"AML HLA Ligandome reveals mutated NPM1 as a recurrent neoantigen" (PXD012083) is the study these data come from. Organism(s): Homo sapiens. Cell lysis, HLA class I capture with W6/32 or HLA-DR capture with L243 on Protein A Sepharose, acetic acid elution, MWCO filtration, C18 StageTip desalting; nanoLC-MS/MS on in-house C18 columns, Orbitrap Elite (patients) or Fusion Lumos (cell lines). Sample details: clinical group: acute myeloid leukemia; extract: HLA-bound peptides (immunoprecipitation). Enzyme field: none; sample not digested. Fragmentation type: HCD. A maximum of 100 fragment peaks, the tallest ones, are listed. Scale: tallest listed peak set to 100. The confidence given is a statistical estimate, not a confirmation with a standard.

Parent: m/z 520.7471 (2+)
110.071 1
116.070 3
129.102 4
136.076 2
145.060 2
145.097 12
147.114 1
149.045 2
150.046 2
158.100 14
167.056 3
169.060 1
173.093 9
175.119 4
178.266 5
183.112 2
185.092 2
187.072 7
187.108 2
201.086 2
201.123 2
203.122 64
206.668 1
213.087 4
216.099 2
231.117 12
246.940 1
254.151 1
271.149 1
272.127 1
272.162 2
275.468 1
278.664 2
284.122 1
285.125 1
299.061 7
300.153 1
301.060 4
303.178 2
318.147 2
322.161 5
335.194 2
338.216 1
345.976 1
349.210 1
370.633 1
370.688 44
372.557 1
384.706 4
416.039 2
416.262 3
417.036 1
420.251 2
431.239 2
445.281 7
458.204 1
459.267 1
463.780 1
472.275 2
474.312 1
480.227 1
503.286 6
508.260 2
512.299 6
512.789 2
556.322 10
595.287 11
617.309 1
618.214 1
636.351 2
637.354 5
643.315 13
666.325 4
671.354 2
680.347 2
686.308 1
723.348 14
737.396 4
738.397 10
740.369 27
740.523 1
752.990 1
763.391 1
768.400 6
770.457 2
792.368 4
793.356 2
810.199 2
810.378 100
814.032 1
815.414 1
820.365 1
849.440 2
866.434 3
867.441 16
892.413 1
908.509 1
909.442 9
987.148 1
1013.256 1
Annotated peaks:
175.119: y(1)+ +R
508.260: y(4)+ +MTT
595.287: y(5)+ +S
666.325: y(6)+ +A
723.348: y(7)+ +G
810.378: y(8)+ +S
909.442: y(9)+ +V
231.117: b(2)+ +MV
318.147: b(3)+ +S
792.368: y(8)-H2O+
793.356: y(8)-NH3+
892.413: y(9)-NH3+
203.122: a(2)+
145.060: int. SG
187.108: int. VS
216.099: int. SGA
Hits:
* MVSGASMTTR | 99%
Molecular formula: C40H73N13O15S2; Calculated mass: 1039.4791 Da; Error: +0.6 ppm; Bonds covered: 7 of 9; Source protein: DNA-directed RNA polymerase I subunit RPA1 (POLR1A, O95602); Position in protein: 635-644; Species: Homo sapiens; Measured neutral mass: 1039.480 Da
Probable co-eluting peptide: TAETGYIQR, charge 2, m/z 519.76; its peaks: b(2)+ 173.093, y(2)+ 303.178, y(3)+ 416.262, y(5)+ 636.351, y(6)+ 737.396, y(7)+ 866.434